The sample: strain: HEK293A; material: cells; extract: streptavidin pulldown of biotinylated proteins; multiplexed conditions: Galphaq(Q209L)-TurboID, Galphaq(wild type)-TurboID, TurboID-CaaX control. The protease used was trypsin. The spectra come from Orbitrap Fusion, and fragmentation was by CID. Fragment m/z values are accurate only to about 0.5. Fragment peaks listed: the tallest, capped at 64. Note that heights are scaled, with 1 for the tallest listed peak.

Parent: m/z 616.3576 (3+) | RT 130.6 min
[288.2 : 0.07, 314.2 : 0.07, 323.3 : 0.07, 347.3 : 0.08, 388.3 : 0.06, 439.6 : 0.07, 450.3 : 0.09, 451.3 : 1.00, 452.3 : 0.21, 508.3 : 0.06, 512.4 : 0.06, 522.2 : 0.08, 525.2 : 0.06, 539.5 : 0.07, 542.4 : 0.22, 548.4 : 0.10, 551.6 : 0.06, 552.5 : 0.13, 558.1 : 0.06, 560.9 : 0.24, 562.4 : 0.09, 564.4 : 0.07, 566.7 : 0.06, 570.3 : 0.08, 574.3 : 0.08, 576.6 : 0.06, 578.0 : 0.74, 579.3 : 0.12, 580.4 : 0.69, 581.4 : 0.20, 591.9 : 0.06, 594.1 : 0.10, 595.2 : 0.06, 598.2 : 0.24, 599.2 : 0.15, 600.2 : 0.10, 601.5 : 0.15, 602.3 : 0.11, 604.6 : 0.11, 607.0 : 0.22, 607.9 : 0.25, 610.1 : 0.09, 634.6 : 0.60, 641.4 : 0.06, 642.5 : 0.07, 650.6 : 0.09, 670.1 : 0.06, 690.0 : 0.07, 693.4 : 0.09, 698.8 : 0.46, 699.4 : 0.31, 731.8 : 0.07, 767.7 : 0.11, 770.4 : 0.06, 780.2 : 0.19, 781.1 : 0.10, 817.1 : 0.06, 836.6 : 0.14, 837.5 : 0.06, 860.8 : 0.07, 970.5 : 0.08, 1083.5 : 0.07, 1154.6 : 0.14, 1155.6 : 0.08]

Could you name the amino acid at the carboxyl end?
Lysine, written K.

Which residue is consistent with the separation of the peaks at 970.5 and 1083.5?
Between the peaks lies a gap of 113.0, matching leucine or isoleucine (L/I), for which the residue mass is 113.1.

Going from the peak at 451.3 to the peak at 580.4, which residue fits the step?
Measured gap 129.1 versus residue mass 129.0: a match to glutamate (E).

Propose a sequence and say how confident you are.
DVVAQQESILALEK(+304.21)
Estimated probability: 99%

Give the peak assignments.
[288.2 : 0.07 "?", 314.2 : 0.07 "b(3)", 323.3 : 0.07 "?", 347.3 : 0.08 "y(3)(2+)", 388.3 : 0.06 "?", 439.6 : 0.07 "?", 450.3 : 0.09 "?", 451.3 : 1.00 "y(1)", 452.3 : 0.21 "y(1) 13C", 508.3 : 0.06 "?", 512.4 : 0.06 "?", 522.2 : 0.08 "?", 525.2 : 0.06 "?", 539.5 : 0.07 "y(7)(2+)", 542.4 : 0.22 "b(10)(2+)", 548.4 : 0.10 "?", 551.6 : 0.06 "?", 552.5 : 0.13 "?", 558.1 : 0.06 "?", 560.9 : 0.24 "?", 562.4 : 0.09 "y(2)-H2O", 564.4 : 0.07 "?", 566.7 : 0.06 "?", 570.3 : 0.08 "?", 574.3 : 0.08 "?", 576.6 : 0.06 "?", 578.0 : 0.74 "b(11)(2+)", 579.3 : 0.12 "?", 580.4 : 0.69 "y(2)", 581.4 : 0.20 "y(2) 13C", 591.9 : 0.06 "?", 594.1 : 0.10 "?", 595.2 : 0.06 "?", 598.2 : 0.24 "?", 599.2 : 0.15 "?", 600.2 : 0.10 "?", 601.5 : 0.15 "?", 602.3 : 0.11 "?", 604.6 : 0.11 "?", 607.0 : 0.22 "?", 607.9 : 0.25 "?", 610.1 : 0.09 "?", 634.6 : 0.60 "b(12)(2+)", 641.4 : 0.06 "b(6)", 642.5 : 0.07 "?", 650.6 : 0.09 "?", 670.1 : 0.06 "?", 690.0 : 0.07 "b(13)-H2O(2+)", 693.4 : 0.09 "y(3)", 698.8 : 0.46 "b(13)(2+)", 699.4 : 0.31 "?", 731.8 : 0.07 "y(10)(2+)", 767.7 : 0.11 "y(11)(2+)", 770.4 : 0.06 "b(7)", 780.2 : 0.19 "?", 781.1 : 0.10 "?", 817.1 : 0.06 "y(12)(2+)", 836.6 : 0.14 "?", 837.5 : 0.06 "?", 860.8 : 0.07 "?", 970.5 : 0.08 "b(9)", 1083.5 : 0.07 "b(10)", 1154.6 : 0.14 "b(11)", 1155.6 : 0.08 "b(11) 13C"]

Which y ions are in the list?
y1, y2, y3, y7, y10, y11 and y12.

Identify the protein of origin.
Transcription initiation factor TFIID subunit 2 (TAF2, Q6P1X5), residues 658 to 671.

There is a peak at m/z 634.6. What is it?
What appears at m/z 634.6 is b(12)(2+), namely the first 12 residues (DVVAQQESILAL), charge 2+.